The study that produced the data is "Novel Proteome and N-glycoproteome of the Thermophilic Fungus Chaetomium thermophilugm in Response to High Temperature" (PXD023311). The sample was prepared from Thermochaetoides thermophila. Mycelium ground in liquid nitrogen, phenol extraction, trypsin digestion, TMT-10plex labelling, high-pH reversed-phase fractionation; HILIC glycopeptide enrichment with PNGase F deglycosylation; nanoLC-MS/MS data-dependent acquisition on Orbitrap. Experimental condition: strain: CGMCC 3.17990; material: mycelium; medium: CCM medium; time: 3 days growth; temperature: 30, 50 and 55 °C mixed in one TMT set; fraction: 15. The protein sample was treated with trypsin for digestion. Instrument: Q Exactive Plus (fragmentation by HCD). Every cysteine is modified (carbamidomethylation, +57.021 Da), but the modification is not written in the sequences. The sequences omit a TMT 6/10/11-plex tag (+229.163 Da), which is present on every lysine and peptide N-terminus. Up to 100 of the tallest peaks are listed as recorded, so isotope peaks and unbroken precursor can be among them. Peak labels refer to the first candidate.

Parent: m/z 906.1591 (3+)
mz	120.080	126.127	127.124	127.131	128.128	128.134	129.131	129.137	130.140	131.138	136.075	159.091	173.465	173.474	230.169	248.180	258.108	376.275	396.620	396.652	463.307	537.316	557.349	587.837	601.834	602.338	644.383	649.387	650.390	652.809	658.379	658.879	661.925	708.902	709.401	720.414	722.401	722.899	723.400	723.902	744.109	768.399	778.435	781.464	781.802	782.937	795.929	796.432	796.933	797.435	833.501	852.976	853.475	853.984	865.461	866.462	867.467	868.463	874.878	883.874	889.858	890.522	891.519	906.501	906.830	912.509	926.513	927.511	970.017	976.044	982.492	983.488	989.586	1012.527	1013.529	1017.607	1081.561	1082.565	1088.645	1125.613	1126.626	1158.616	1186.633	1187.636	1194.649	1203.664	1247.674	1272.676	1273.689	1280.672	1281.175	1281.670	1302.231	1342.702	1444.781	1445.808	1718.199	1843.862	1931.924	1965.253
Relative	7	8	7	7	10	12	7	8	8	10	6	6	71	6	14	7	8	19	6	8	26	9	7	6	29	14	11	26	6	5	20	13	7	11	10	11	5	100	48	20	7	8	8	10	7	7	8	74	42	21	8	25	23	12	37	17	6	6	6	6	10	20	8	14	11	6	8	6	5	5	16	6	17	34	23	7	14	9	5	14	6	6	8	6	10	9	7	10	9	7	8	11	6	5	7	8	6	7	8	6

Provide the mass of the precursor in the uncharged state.
2715.455 Da, found by subtracting 1.00728 from the m/z and multiplying the difference by 3.

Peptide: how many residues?
Its length is 16 residues.

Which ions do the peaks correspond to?
376.275 (y1), 463.307 (y2), 649.387 (y3), 778.435 (y4), 865.461 (y5), 1012.527 (y6), 1125.613 (y7), 1272.676 (y8), 1186.633 (y15^2+), 537.316 (b5^2+), 601.834 (b6^2+), 658.379 (b7^2+), 1444.781 (b8), 722.899 (b8^2+), 796.432 (b9^2+), 852.976 (b10^2+), 926.513 (b11^2+), 970.017 (b12^2+), 120.080 (immonium F), 159.091 (immonium W), 230.169 (whole tag), 126.127 (reporter ion), 127.124 (reporter ion), 127.131 (reporter ion), 128.128 (reporter ion), 128.134 (reporter ion), 129.131 (reporter ion), 129.137 (reporter ion), 130.140 (reporter ion), 131.138 (reporter ion), 602.338 (b6^2+ iso1), 650.390 (y3 iso1), 658.879 (b7^2+ iso1), 723.400 (b8^2+ iso1), 723.902 (b8^2+ iso2), 796.933 (b9^2+ iso1), 797.435 (b9^2+ iso2), 853.475 (b10^2+ iso1), 853.984 (b10^2+ iso2), 866.462 (y5 iso1), 867.467 (y5 iso2), 1013.529 (y6 iso1), 1126.626 (y7 iso1), 1273.689 (y8 iso1)

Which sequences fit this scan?
DKEIEELEFLFSEWSK, 99%

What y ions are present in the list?
y1, y2, y3, y4, y5, y6, y7, y8 and y15.

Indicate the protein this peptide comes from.
Sugar phosphate phosphatase (CTHT_0068600, G0SH40, Chaetomium thermophilum), residues 329 to 344.

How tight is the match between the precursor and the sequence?
The calculated m/z equals 906.1611; accordingly, the error equals -2.2 ppm.